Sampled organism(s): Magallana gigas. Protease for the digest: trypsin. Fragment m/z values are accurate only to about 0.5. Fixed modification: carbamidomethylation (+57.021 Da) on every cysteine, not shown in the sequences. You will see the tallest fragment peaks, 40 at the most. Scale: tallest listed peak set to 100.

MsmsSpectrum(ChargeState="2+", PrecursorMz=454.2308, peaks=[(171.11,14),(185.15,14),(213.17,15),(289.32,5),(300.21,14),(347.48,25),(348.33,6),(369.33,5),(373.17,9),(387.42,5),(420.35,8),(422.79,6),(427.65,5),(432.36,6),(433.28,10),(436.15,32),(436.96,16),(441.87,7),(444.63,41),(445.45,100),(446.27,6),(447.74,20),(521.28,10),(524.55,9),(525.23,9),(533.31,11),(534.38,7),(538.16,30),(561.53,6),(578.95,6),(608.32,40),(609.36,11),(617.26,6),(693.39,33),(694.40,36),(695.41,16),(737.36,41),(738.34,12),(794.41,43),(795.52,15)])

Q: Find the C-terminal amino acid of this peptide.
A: Lysine [K].

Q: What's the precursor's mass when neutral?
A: Taking the proton mass 1.00728 off the m/z and then multiplying by 2 gives 906.447 Da.

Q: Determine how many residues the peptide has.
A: Length: 9 residues.

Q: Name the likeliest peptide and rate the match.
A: LGESTMAAK (0.99)

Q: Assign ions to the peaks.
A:
b2	171.11
y3	289.32
b3	300.21
y4	420.35
precursor-H2O²⁺	445.45
y5	521.28
y6	608.32
y6 isotope	609.36
y7	737.36
y7 isotope	738.34
y8	794.41
y8 isotope	795.52

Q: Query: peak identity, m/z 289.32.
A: The ion y3 gives the peak at m/z 289.32; it corresponds to the last 3 residues (AAK), charge 1+.

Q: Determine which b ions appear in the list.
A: b2 and b3.

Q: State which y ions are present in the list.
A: y3, y4, y5, y6, y7 and y8.

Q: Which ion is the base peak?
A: m/z 445.45 is identified as precursor-H2O²⁺, representing the whole peptide after loss of water.